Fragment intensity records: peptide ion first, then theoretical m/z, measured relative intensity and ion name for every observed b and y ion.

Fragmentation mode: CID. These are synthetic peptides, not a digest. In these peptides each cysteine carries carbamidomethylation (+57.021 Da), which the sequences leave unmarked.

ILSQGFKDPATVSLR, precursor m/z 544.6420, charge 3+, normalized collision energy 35
BEGIN PEAKS
175.119 <8> (y1)
227.175 <99> (b2)
237.655 <3> (y4++)
288.179 <52> (y5++)
288.203 <52> (y2)
314.207 <19> (b3)
323.698 <5> (y6++)
372.224 <130> (y7++)
375.235 <118> (y3)
387.729 <3> (b7++)
429.738 <12> (y8++)
442.266 <26> (b4)
445.243 <89> (b8++)
474.303 <127> (y4)
493.769 <62> (b9++)
493.785 <62> (y9++)
499.287 <12> (b5)
529.287 <117> (b10++)
567.319 <44> (y10++)
575.351 <219> (y5)
579.811 <68> (b11++)
595.830 <167> (y11++)
629.346 <35> (b12++)
646.356 <51> (b6)
646.388 <51> (y6)
659.859 <80> (y12++)
672.862 <10> (b13++)
703.375 <1000> (y13++)
729.404 <2> (b14++)
743.441 <50> (y7)
759.917 <91> (y14++)
774.451 <13> (b7)
858.468 <8> (y8)
889.478 <114> (b8)
1057.568 <35> (b10)
1133.631 <1> (y10)
END PEAKS

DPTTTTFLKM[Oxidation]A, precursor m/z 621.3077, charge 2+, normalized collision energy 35
BEGIN PEAKS
213.087 <53> (b2)
237.090 <392> (y2)
313.173 <4> (y5++)
314.135 <148> (b3)
365.185 <684> (y3)
414.220 <27> (y7++)
415.182 <119> (b4)
478.269 <406> (y4)
503.266 <33> (b9++)
515.268 <178> (y9++)
516.230 <161> (b5)
563.794 <375> (y10++)
576.784 <854> (b10++)
625.338 <70> (y5)
726.385 <693> (y6)
764.346 <318> (b7)
827.433 <920> (y7)
877.430 <1000> (b8)
928.481 <513> (y8)
1005.525 <847> (b9)
1029.529 <173> (y9)
1126.581 <2> (y10)
1152.561 <10> (b10)
END PEAKS

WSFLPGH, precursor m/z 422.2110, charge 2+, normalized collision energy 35
BEGIN PEAKS
156.077 <68> (y1)
212.121 <4> (y4++)
213.098 <51> (y2)
274.119 <551> (b2)
285.655 <30> (y5++)
310.151 <647> (y3)
329.171 <1> (y6++)
421.187 <1> (b3)
423.235 <1> (y4)
534.271 <127> (b4)
570.303 <1000> (y5)
631.324 <5> (b5)
657.336 <233> (y6)
688.345 <8> (b6)
END PEAKS

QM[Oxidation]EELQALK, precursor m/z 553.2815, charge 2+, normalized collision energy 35
BEGIN PEAKS
230.150 <10> (y4++)
260.197 <511> (y2)
276.101 <67> (b2)
286.692 <8> (y5++)
331.234 <785> (y3)
351.213 <6> (y6++)
405.144 <32> (b3)
415.735 <46> (y7++)
459.293 <1000> (y4)
489.252 <132> (y8++)
534.186 <91> (b4)
572.377 <806> (y5)
647.271 <58> (b5)
701.419 <390> (y6)
775.329 <23> (b6)
830.462 <880> (y7)
846.366 <861> (b7)
959.450 <135> (b8)
977.497 <47> (y8)
END PEAKS

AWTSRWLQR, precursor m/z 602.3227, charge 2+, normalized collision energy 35
BEGIN PEAKS
175.119 <146> (y1)
258.124 <316> (b2)
303.178 <116> (y2)
359.171 <67> (b3)
379.725 <42> (y5++)
394.696 <6> (b6++)
416.262 <159> (y3)
423.241 <99> (y6++)
446.203 <12> (b4)
451.238 <44> (b7++)
473.764 <182> (y7++)
515.267 <29> (b8++)
566.804 <168> (y8++)
758.442 <22> (y5)
788.384 <133> (b6)
845.474 <30> (y6)
901.468 <391> (b7)
946.522 <38> (y7)
1029.526 <1000> (b8)
END PEAKS

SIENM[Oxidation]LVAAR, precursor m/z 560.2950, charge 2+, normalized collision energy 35
BEGIN PEAKS
175.119 <86> (y1)
201.123 <127> (b2)
246.156 <165> (y2)
265.176 <2> (y5++)
317.193 <1000> (y3)
330.166 <54> (b3)
338.694 <18> (y6++)
395.716 <28> (y7++)
416.262 <269> (y4)
444.209 <45> (b4)
460.237 <646> (y8++)
516.779 <54> (y9++)
529.346 <231> (y5)
591.244 <83> (b5)
676.381 <112> (y6)
704.328 <69> (b6)
790.424 <364> (y7)
803.397 <312> (b7)
874.434 <75> (b8)
919.467 <671> (y8)
945.471 <105> (b9)
END PEAKS

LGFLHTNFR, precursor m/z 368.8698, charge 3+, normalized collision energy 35
BEGIN PEAKS
171.113 <129> (b2)
175.119 <2> (y1)
269.143 <14> (y4++)
284.666 <50> (b5++)
318.181 <20> (b3)
322.187 <10> (y2)
335.190 <6> (b6++)
337.672 <63> (y5++)
392.211 <3> (b7++)
394.214 <106> (y6++)
431.265 <3> (b4)
436.230 <13> (y3)
465.745 <2> (b8++)
467.748 <464> (y7++)
496.259 <1000> (y8++)
537.278 <111> (y4)
568.324 <3> (b5)
674.337 <10> (y5)
783.415 <1> (b7)
787.421 <2> (y6)
930.483 <1> (b8)
END PEAKS

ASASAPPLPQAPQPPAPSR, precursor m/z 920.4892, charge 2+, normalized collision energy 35
BEGIN PEAKS
317.146 <1> (b4)
359.204 <21> (y3)
388.183 <10> (b5)
430.241 <1> (y4)
485.235 <3> (b6)
524.780 <1> (y10++)
527.294 <4> (y5)
573.307 <2> (y11++)
582.288 <1> (b7)
624.346 <95> (y6)
629.849 <3> (y12++)
678.375 <14> (y13++)
695.372 <87> (b8)
726.902 <1000> (y14++)
752.405 <3> (y7)
762.420 <48> (y15++)
792.425 <3> (b9)
805.936 <13> (y16++)
841.455 <5> (y17++)
849.458 <69> (y8)
920.484 <1> (b10)
920.495 <1> (y9)
991.521 <36> (b11)
1048.553 <2> (y10)
1088.573 <2> (b12)
1145.606 <205> (y11)
1216.632 <68> (b13)
1258.690 <4> (y12)
1313.685 <4> (b14)
1355.743 <32> (y13)
1410.738 <2> (b15)
1452.796 <119> (y14)
1481.775 <27> (b16)
1523.833 <2> (y15)
1578.828 <1> (b17)
1610.865 <1> (y16)
1665.859 <6> (b18)
1681.902 <1> (y17)
END PEAKS

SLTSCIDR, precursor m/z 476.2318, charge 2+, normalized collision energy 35
BEGIN PEAKS
175.119 <31> (y1)
201.123 <272> (b2)
282.134 <4> (y4++)
290.146 <53> (y2)
302.171 <151> (b3)
376.174 <333> (y6++)
389.203 <21> (b4)
403.230 <60> (y3)
432.716 <12> (y7++)
549.234 <28> (b5)
563.261 <84> (y4)
650.293 <286> (y5)
662.318 <29> (b6)
751.340 <1000> (y6)
777.345 <49> (b7)
864.424 <1> (y7)
END PEAKS

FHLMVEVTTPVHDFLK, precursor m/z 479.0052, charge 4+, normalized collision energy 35
BEGIN PEAKS
143.071 <1> (b2++)
147.113 <8> (y1)
204.136 <4> (y3++)
220.455 <4> (y5+++)
260.197 <9> (y2)
265.133 <16> (b4++)
285.135 <28> (b2)
285.829 <7> (y7+++)
314.667 <123> (b5++)
319.512 <5> (y8+++)
330.179 <22> (y5++)
353.194 <83> (y9+++)
379.189 <465> (b6++)
386.217 <411> (y10+++)
398.219 <31> (b3)
407.265 <51> (y3)
428.240 <580> (y7++)
428.723 <580> (b7++)
429.231 <357> (y11+++)
462.254 <127> (y12+++)
479.247 <1> (b8++)
502.919 <7> (b13+++)
505.934 <15> (y13+++)
522.292 <38> (y4)
529.259 <899> (b4)
529.287 <899> (y9++)
529.771 <638> (b9++)
543.629 <9> (y14+++)
551.941 <6> (b14+++)
578.822 <1000> (y10++)
589.315 <10> (y15+++)
589.636 <10> (b15+++)
628.328 <200> (b5)
643.343 <278> (y11++)
659.351 <57> (y5)
692.877 <18> (y12++)
696.361 <11> (b12++)
757.370 <252> (b6)
758.397 <156> (y13++)
758.420 <156> (y6)
827.408 <3> (b14++)
855.472 <22> (y7)
856.439 <57> (b7)
956.520 <2> (y8)
957.486 <1> (b8)
1384.747 <1> (y12)
END PEAKS

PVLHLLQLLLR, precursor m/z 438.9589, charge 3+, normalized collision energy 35
BEGIN PEAKS
175.119 <69> (y1)
197.128 <56> (b2)
201.147 <18> (y3++)
224.139 <27> (b4++)
257.689 <33> (y4++)
280.681 <255> (b5++)
288.203 <214> (y2)
310.213 <38> (b3)
321.719 <75> (y5++)
337.223 <310> (b6++)
378.261 <112> (y6++)
401.253 <1000> (b7++)
401.287 <1000> (y3)
447.271 <208> (b4)
457.795 <125> (b8++)
503.332 <56> (y8++)
514.337 <617> (b9++)
514.371 <617> (y4)
559.874 <863> (y9++)
560.355 <863> (b5)
570.879 <8> (b10++)
609.408 <229> (y10++)
642.430 <748> (y5)
673.440 <165> (b6)
755.514 <109> (y6)
801.498 <84> (b7)
868.598 <42> (y7)
914.582 <26> (b8)
1005.657 <1> (y8)
1027.666 <5> (b9)
END PEAKS

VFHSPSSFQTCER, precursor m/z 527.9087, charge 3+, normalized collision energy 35
BEGIN PEAKS
175.119 <43> (y1)
236.121 <6> (b4++)
247.144 <13> (b2)
283.124 <62> (y4++)
284.648 <38> (b5++)
304.162 <25> (y2)
328.164 <7> (b6++)
347.153 <54> (y5++)
384.203 <43> (b3)
420.687 <109> (y6++)
445.214 <124> (b8++)
464.192 <236> (y3)
464.203 <236> (y7++)
471.235 <226> (b4)
509.243 <1000> (b9++)
556.245 <28> (y9++)
559.767 <129> (b10++)
565.240 <347> (y4)
568.288 <11> (b5)
599.761 <5> (y10++)
639.782 <23> (b11++)
655.320 <48> (b6)
668.291 <36> (y11++)
693.298 <173> (y5)
704.304 <42> (b12++)
742.352 <100> (b7)
840.367 <30> (y6)
889.420 <70> (b8)
927.399 <15> (y7)
1014.431 <2> (y8)
1017.479 <22> (b9)
1118.526 <5> (b10)
END PEAKS

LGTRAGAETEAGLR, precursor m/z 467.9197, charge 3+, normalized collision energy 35
BEGIN PEAKS
144.605 <1> (y2++)
171.113 <44> (b2)
173.116 <8> (y3++)
175.119 <69> (y1)
214.634 <4> (b4++)
250.153 <3> (b5++)
272.160 <11> (b3)
273.156 <23> (y5++)
288.203 <58> (y2)
323.680 <5> (y6++)
345.224 <653> (y3)
378.704 <206> (b8++)
388.201 <33> (y7++)
416.262 <1000> (y4)
428.262 <37> (b4)
452.230 <28> (y9++)
487.749 <13> (y10++)
499.299 <23> (b5)
529.267 <319> (b11++)
545.304 <425> (y5)
556.320 <44> (b6)
557.778 <48> (b12++)
565.799 <29> (y11++)
614.320 <21> (b13++)
616.323 <302> (y12++)
627.357 <151> (b7)
644.834 <422> (y13++)
646.352 <383> (y6)
756.400 <231> (b8)
775.394 <30> (y7)
846.432 <4> (y8)
857.448 <54> (b9)
903.453 <3> (y9)
974.490 <1> (y10)
986.490 <6> (b10)
1114.549 <1> (b12)
END PEAKS